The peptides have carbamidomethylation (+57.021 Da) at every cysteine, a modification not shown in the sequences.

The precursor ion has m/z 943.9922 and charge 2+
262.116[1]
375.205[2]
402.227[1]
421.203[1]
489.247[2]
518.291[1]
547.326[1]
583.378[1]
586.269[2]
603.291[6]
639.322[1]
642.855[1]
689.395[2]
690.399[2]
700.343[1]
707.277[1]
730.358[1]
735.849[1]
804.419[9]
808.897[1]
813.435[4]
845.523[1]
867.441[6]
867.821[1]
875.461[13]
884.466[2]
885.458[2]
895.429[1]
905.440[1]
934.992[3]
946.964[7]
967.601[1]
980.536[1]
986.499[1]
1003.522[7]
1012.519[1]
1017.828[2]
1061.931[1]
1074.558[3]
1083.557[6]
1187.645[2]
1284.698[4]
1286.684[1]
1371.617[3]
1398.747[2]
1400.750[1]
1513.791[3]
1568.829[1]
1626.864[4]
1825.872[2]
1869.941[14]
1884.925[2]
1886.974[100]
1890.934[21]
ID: NFINNPLAQADWAAK(hib)K
Certainty: strong, 90%
Also possible: none in contention
Formula: C86H131N23O25 | Mass error: +0.6 ppm | Matched intensity: 68% | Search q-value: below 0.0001 | Source protein: Myosin-9 (Myh9, Q8VDD5) | Species: Mus musculus | Residues the ladder does not order: N1-F2, W12-K16
What each peak is:
- 689.395: y5
- 804.419: y6
- 875.461: y7
- 1003.522: y8
- 1074.558: y9
- 1187.645: y10
- 1284.698: y11
- 642.855: y11 2+
- 1398.747: y12
- 262.116: b2
- 375.205: b3
- 489.247: b4
- 603.291: b5
- 700.343: b6
- 813.435: b7
- 884.466: b8
- 1012.519: b9
- 1083.557: b10
- 986.499: y8-NH3
- 586.269: b5-NH3
- 867.441: b8-NH3
- 934.992: prec-H2O 2+
- 1886.974: prec

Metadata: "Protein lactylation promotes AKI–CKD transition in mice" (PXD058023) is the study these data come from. Sample species: Mus musculus. Experimental condition: material: kidney. Proteolysis was carried out with trypsin. For these measurements the instrument was timsTOF Pro. Fragment peaks have been charge-reduced to 1+ wherever their charge could be determined.